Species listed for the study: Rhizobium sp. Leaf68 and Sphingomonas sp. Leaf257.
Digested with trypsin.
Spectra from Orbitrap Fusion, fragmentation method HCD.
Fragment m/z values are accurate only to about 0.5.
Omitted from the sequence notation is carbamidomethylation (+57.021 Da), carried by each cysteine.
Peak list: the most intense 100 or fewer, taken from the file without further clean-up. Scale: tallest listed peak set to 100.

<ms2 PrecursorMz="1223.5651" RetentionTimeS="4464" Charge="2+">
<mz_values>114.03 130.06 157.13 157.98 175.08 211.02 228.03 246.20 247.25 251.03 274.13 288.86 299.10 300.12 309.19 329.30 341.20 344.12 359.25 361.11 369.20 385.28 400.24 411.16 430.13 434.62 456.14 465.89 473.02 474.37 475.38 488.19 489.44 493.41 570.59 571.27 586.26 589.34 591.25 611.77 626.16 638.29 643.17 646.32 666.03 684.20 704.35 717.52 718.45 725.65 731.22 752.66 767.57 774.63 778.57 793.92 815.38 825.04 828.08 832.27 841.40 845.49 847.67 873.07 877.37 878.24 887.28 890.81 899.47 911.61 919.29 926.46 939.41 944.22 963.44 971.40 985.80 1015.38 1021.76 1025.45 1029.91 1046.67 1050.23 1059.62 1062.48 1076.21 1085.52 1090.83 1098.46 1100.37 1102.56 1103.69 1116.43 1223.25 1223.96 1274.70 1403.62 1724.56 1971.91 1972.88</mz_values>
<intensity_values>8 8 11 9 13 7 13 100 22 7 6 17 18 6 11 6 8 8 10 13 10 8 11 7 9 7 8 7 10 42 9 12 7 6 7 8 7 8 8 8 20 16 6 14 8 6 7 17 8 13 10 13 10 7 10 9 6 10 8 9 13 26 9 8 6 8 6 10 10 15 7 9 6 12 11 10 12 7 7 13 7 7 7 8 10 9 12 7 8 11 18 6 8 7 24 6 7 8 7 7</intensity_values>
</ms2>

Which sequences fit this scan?
1) VQIDDEDEADDVGSLQASAEALR 99%

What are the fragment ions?
y1 +R at 175.08, y3 +AL at 359.25, y4 +E at 488.19, y6 +SA at 646.32, y7 +A at 717.52, y8 +Q at 845.49, y11 +GSL at 1102.56, b2 +VQ at 228.03, b4 +ID at 456.14, b5 +D at 571.27, b7 +ED at 815.38, b8 +E at 944.22, b9 +A at 1015.38, y1-H2O at 157.13, y11-NH3 at 1085.52, b2-NH3 at 211.02, b8-H2O at 926.46, y7 isotope at 718.45, y11 isotope at 1103.69

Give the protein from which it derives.
DNA-directed RNA polymerase subunit omega (rpoZ, A0A147IPQ1, Sphingomonas sanguinis), residues 74 to 96 (shared; other genes: 1).

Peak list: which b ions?
b2, b4, b5, b7, b8 and b9.